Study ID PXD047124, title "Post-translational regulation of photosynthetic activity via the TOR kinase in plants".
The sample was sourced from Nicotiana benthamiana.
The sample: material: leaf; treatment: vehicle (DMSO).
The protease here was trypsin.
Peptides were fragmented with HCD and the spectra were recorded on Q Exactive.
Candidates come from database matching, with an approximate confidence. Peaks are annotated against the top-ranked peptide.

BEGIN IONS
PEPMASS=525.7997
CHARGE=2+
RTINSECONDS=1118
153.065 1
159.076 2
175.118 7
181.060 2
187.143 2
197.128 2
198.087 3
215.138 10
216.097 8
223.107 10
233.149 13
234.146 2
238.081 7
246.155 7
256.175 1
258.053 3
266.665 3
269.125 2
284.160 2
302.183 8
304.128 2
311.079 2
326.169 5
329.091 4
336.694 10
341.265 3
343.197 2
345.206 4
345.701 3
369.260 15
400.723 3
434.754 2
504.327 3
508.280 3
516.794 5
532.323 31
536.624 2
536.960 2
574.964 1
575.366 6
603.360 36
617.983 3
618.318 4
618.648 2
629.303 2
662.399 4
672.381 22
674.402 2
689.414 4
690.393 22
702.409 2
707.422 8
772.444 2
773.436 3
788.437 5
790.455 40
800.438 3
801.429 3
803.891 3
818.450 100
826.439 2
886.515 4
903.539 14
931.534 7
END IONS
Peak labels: y2 +LT = 233.149, b2 +RV = 256.175, b3 +I = 369.260, b4 +Y = 532.323, b4++ = 266.665, b5 +A = 603.360, b5++ = 302.183, b6 +S = 690.393, b6++ = 345.701, b7 +Q = 818.450, b8 +L = 931.534, y2-H2O = 215.138, y3-H2O = 343.197, b6-H2O = 672.381, b6-H2O++ = 336.694, b7-H2O = 800.438, b7-NH3 = 801.429, b7-H2O++ = 400.723, a3 = 341.265, a4 = 504.327, a5 = 575.366, a6 = 662.399, a7 = 790.455, a8 = 903.539, parent-H2O++ = 516.794, internal AS = 159.076, internal SQ-H2O = 198.087, internal SQ = 216.097
Shortlist:
- RVIYASQLT (prob. 99%)
Calculated monoisotopic mass: 1049.5869 Da
Intensity explained: 76%
Neutral mass: 1049.585 Da
Peptide ends: one end was not made by the enzyme
Residues the ladder does not order: R1-V2